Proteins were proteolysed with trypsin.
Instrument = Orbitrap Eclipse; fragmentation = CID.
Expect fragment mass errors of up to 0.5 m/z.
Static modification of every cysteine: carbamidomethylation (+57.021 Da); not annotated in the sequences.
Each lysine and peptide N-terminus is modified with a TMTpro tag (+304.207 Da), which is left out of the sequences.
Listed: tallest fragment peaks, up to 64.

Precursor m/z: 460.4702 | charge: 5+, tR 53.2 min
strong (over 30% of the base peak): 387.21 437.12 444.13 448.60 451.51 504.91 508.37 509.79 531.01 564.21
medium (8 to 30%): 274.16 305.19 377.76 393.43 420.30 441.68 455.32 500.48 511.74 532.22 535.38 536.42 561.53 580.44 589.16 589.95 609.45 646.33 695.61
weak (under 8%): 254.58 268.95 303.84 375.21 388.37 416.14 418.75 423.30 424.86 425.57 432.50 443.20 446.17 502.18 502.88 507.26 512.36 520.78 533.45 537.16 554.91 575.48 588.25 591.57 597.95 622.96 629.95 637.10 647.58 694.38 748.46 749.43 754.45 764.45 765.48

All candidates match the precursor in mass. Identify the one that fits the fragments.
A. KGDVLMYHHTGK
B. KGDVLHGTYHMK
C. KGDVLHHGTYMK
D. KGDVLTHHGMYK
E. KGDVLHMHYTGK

KGDVLHMHYTGK, candidate E. b and y ions with a match: 16 for A, 13 for B, 13 for C, 11 for D and 21 for E.

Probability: 0.99
Ions assigned: y1 = 451.51, y2 = 508.37, y3 = 609.45, y3++ = 305.19, y7++ = 589.16, y7+++ = 393.43, y8++ = 646.33, b4++ = 504.91, b5++ = 561.53, b8+++ = 509.79, b9+++ = 564.21, y7-H2O++ = 580.44, b3++ or y5++ = 455.32, y9++ or b7++ = 695.61